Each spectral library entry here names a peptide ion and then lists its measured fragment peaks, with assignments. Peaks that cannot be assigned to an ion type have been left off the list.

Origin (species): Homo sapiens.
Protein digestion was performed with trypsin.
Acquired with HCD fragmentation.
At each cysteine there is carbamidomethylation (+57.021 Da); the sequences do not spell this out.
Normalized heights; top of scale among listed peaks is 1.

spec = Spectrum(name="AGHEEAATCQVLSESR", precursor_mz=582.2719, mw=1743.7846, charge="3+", masses=[101.071, 110.072, 129.066, 133.043, 175.119, 262.152, 289.096, 375.165, 384.171, 391.194, 455.178, 464.187, 478.226, 519.210, 524.211, 528.214, 577.749, 591.310, 595.246, 666.286, 690.379, 749.322, 767.334, 801.409, 818.436, 927.367, 978.466, 1055.421], heights=[0.120, 0.187, 0.077, 0.138, 0.130, 0.169, 0.119, 0.060, 0.061, 0.075, 0.082, 0.066, 0.506, 0.082, 0.059, 0.075, 0.050, 1.000, 0.116, 0.288, 0.401, 0.136, 0.168, 0.101, 0.233, 0.089, 0.059, 0.182], ion=["a2", "imm H", "b2", "imm C(cam)", "y1", "y2", "internal-CQ", "b8-H2O^2", "b8^2", "y3", "b9-H2O^2", "b9^2", "y4", "b10-H2O^2", "b5", "b10^2", "b11^2", "y5", "b6", "b7", "y6", "b8-H2O", "b8", "y7-NH3", "y7", "b9", "y8", "b10"])
Confidence in the match: 0.99

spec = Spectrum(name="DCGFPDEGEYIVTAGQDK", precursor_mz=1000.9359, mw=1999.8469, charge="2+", masses=[213.087, 248.069, 262.139, 276.064, 333.086, 342.129, 399.150, 447.219, 452.159, 480.154, 518.256, 528.192, 619.303, 691.256, 718.372, 761.356, 831.456, 994.519, 1180.582, 1309.625, 1424.652, 1521.704], heights=[0.191, 0.096, 0.111, 0.470, 1.000, 0.204, 0.084, 0.314, 0.244, 0.051, 0.296, 0.239, 0.603, 0.261, 0.422, 0.064, 0.176, 0.164, 0.169, 0.094, 0.064, 0.325], ion=["internal-PD", "a2", "y2", "b2", "b3", "internal-PDE", "internal-PDEG", "y4", "a4", "b4", "y5", "internal-PDEGE", "y6", "internal-PDEGEY", "y7", "y14^2", "y8", "y9", "y11", "y12", "y13", "y14"])
Confidence in the match: 0.99

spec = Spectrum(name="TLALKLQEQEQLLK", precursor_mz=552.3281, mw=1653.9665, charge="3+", masses=[129.102, 130.086, 147.113, 157.133, 185.128, 187.144, 199.180, 215.139, 227.175, 240.098, 242.186, 258.108, 260.196, 373.281, 426.307, 501.339, 628.862, 630.380, 685.403, 720.924, 741.414, 758.443, 887.480, 997.530, 998.518, 1015.538, 1128.624], heights=[0.352, 0.047, 0.052, 0.051, 0.028, 1.000, 0.032, 0.142, 0.023, 0.028, 0.048, 0.028, 0.048, 0.030, 0.100, 0.032, 0.102, 0.039, 0.025, 0.076, 0.023, 0.039, 0.073, 0.046, 0.088, 0.084, 0.151], ion=["y1-H2O", "y1-NH3", "y1", "internal-LA-CO", "internal-LA", "y3^2", "internal-LL-CO", "b2", "internal-LL", "internal-QE-H2O", "y2-H2O", "internal-QE", "y2", "y3", "internal-LALK", "y4", "y10^2", "y5", "y11^2", "y12^2", "y6-NH3", "y6", "y7", "y8-H2O", "y8-NH3", "y8", "y9"])
Confidence in the match: 0.99

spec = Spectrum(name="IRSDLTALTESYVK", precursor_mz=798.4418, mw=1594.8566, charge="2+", masses=[129.103, 130.087, 136.077, 147.114, 228.172, 246.183, 253.168, 270.194, 409.245, 472.254, 496.276, 585.318, 594.325, 625.328, 666.849, 669.361, 725.388, 725.888, 726.382, 789.451, 789.941, 870.513, 910.489, 971.565, 1100.609, 1124.624, 1169.621, 1187.635, 1326.703, 1350.707, 1449.772], heights=[0.352, 0.345, 0.500, 0.807, 0.110, 0.622, 0.134, 0.112, 0.155, 0.666, 0.572, 0.450, 0.115, 0.171, 0.316, 0.130, 0.112, 0.117, 0.151, 0.563, 1.000, 0.476, 0.128, 0.142, 0.424, 0.350, 0.146, 0.365, 0.359, 0.512, 0.760], ion=["y1-H2O", "y1-NH3", "imm Y", "y1", "y2-H2O", "y2", "b2-NH3", "b2", "y3", "b4", "y4", "b11-H2O^2", "b11^2", "y5", "b12-H2O^2", "b6-NH3", "b13^2", "b13^2 M+1", "y6", "prec-H2O^2", "prec-NH3^2", "b8", "y8", "b9", "b10", "y10", "b11-H2O", "b11", "y12", "b12", "b13"])
Confidence in the match: 0.99

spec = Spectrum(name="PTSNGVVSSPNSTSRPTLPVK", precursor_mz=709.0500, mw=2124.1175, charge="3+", masses=[129.103, 147.114, 171.114, 199.110, 268.131, 343.236, 400.186, 440.179, 528.284, 556.278, 648.873, 692.391, 703.053, 703.377, 735.907, 785.441, 834.971, 863.484, 891.957, 920.508, 955.512, 964.024, 1014.542, 1296.737], heights=[0.102, 0.235, 0.258, 0.248, 0.113, 0.329, 0.100, 0.151, 0.141, 0.117, 0.326, 0.234, 0.118, 0.267, 0.527, 1.000, 0.154, 0.324, 0.145, 0.151, 0.101, 0.488, 0.196, 0.166], ion=["y1-H2O", "y1", "a2", "b2", "b3-H2O", "y3", "b4", "b5-NH3", "a6", "b6", "y12^2", "y13^2", "prec-H2O^3", "prec-NH3^3", "y14^2", "y15^2", "y16^2", "y17^2", "b18^2", "y18^2", "y19-NH3^2", "y19^2", "y20^2", "y12"])
Confidence in the match: 0.99